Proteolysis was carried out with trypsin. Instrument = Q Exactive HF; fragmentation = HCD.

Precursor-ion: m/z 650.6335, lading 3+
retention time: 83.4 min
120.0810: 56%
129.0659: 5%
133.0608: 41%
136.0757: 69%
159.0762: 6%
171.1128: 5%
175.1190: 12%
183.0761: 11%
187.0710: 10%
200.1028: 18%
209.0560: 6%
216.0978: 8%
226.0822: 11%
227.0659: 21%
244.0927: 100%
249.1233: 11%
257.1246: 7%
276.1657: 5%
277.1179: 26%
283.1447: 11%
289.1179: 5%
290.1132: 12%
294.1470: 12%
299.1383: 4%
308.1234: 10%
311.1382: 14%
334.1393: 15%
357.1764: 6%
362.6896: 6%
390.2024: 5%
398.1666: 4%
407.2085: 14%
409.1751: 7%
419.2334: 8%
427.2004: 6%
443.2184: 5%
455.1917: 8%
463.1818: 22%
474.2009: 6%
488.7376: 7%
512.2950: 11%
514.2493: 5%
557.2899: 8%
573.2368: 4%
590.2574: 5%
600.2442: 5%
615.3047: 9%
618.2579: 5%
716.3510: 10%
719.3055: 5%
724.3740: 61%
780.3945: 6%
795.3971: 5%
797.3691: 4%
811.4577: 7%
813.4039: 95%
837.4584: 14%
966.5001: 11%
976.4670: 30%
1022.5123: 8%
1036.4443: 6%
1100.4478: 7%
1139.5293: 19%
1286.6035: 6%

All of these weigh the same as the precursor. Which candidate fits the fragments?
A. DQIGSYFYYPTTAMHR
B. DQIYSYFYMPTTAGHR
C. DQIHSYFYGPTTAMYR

Answer: A

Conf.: confident
Fragment matches: 120.0810 = immonium F | 136.0757 = immonium Y | 171.1128 = int IG | 175.1190 = y1 | 216.0978 = a2 | 226.0822 = b2-H2O | 227.0659 = b2-NH3 | 244.0927 = b2 | 283.1447 = int YF-CO | 290.1132 = int GSY-H2O | 308.1234 = int GSY | 311.1382 = int YF | 357.1764 = b3 | 407.2085 = y7++ | 443.2184 = y3 | 455.1917 = int GSYF | 474.2009 = int YFY | 488.7376 = y8++ | 615.3047 = y5 | 716.3510 = y6 | 795.3971 = y7-H2O | 797.3691 = y13++ | 813.4039 = y7 | 976.4670 = y8 | 1139.5293 = y9 | 1286.6035 = y10